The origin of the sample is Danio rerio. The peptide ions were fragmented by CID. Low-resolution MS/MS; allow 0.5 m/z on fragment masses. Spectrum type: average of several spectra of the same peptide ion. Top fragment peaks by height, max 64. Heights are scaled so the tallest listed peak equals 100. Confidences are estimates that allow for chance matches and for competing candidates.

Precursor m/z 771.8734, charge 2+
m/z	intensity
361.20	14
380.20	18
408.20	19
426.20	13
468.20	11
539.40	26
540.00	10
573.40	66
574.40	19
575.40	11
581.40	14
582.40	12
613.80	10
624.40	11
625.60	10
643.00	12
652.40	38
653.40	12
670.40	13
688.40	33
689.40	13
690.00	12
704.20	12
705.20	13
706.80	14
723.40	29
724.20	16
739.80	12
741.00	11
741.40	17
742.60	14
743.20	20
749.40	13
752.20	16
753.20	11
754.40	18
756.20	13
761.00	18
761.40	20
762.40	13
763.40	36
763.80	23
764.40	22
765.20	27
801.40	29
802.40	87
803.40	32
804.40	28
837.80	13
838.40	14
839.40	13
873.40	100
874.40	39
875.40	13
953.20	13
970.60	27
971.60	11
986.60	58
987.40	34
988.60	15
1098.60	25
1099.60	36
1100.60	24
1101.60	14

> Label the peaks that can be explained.
m/z 361.20: y3 +ADR
m/z 573.40: y5 +PD
m/z 688.40: y6 +D
m/z 802.40: y7 +N
m/z 873.40: y8 +A
m/z 986.60: y9 +L
m/z 1099.60: y10 +I
m/z 970.60: b10
m/z 426.20: b5-H2O
m/z 539.40: b6-H2O
m/z 652.40: b7-H2O
m/z 670.40: b7 or y6-H2O
m/z 574.40: y5 isotope
m/z 653.40: b7-H2O isotope
m/z 689.40: y6 isotope
m/z 803.40: y7 isotope
m/z 874.40: y8 isotope
m/z 971.60: b10 isotope
m/z 987.40: y9 isotope
m/z 1100.60: y10 isotope

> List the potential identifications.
{"EGASVILANDPDADR": "99%"}

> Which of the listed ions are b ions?
b10.